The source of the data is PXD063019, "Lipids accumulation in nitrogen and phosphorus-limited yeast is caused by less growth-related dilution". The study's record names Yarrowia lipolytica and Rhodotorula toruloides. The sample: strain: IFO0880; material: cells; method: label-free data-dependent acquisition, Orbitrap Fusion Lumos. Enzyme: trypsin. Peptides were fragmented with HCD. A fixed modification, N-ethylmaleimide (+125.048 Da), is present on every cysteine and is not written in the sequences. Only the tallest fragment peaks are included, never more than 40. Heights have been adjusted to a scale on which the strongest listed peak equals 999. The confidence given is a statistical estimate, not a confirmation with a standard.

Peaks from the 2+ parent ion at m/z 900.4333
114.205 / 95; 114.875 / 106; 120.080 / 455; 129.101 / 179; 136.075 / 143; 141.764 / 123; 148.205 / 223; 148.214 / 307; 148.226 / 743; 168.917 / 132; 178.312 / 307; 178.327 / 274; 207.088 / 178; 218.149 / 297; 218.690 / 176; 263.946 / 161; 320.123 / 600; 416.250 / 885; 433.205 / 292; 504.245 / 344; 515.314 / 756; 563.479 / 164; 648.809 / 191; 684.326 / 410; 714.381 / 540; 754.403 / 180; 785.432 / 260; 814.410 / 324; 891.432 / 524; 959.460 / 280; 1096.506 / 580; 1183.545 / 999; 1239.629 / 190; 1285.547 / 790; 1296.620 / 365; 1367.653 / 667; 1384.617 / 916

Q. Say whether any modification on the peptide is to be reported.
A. No, none.

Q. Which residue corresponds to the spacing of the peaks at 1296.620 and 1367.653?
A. The residue mass of alanine (A) is 71.037, which matches the gap of 71.033.

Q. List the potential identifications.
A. GDFIALSHTCDVPTAK
Match confidence: 99%

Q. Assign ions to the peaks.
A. imm F 120.080, y1-H2O+ 129.101, y2+ 218.149, b3+ 320.123, y4+ 416.250, b4+ 433.205, b5+ 504.245, y5+ 515.314, y11++ 648.809, y12++ 684.326, y14++ 814.410, precursor-H2O++ 891.432, y9+ 1096.506, y10+ 1183.545, b11+ 1285.547, y11+ 1296.620, y12+ 1367.653, b12+ 1384.617